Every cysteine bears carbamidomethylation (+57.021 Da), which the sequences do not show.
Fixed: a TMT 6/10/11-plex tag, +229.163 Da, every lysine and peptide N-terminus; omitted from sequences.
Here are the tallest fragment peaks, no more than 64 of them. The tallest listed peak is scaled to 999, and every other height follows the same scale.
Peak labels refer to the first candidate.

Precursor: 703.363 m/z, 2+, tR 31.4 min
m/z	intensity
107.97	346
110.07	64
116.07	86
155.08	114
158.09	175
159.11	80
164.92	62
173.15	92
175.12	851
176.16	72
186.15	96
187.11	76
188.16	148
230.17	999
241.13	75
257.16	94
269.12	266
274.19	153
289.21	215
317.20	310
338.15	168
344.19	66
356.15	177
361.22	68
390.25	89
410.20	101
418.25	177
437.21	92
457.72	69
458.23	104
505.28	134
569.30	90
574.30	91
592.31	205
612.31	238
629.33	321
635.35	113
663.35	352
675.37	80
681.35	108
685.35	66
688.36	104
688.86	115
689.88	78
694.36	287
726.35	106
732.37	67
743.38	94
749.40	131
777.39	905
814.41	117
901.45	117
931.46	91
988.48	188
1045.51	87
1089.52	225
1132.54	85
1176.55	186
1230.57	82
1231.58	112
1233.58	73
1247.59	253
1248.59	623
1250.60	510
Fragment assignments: 175.12 [y1 +R] | 274.19 [y2 +V] | 361.22 [y3 +S] | 629.33 [y6 +PGN] | 743.38 [y7 +N] | 814.41 [y8 +A] | 901.45 [y9 +S] | 988.48 [y10 +S] | 1089.52 [y11 +T] | 317.20 [b1 +S] | 418.25 [b2 +T] | 505.28 [b3 +S] | 592.31 [b4 +S] | 663.35 [b5 +A] | 777.39 [b6 +N] | 931.46 [b8 +PG] | 1045.51 [b9 +N] | 1132.54 [b10 +S] | 158.09 [y1-NH3] | 257.16 [y2-NH3] | 344.19 [y3-NH3] | 458.23 [y4-NH3] | 612.31 [y6-NH3] | 726.35 [y7-NH3] | 574.30 [b4-H2O] | 289.21 [a1] | 390.25 [a2] | 635.35 [a5] | 749.40 [a6] | 694.36 [precursor-H2O(2+)] | 155.08 [int(PG)] | 159.11 [int(SV-CO)] | 187.11 [int(SV)] | 269.12 [int(NPG)] | 356.15 [int(PGNS)] | 230.17 [cleaved tag]
Matches: {"STSSANPGNSVR": "99%"}
Modified residues: only the fixed ones
Share of listed intensity explained: 66%
Cleavages seen: 10 of 11
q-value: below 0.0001
From protein: Kinesin-like protein KIF2C (Kif2c, Q922S8)
Position in protein: 174-185

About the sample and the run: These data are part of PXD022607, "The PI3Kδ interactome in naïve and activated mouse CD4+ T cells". Species sampled: Mus musculus. Sample details: material: CD4+ T cell blasts; extract: streptavidin affinity purification; mixed: p110δ-AviTag vs control pull-down, unstimulated vs TCR-stimulated. Protease used: trypsin. The peptide ions were fragmented by HCD; the mass spectrometer was Q Exactive Plus.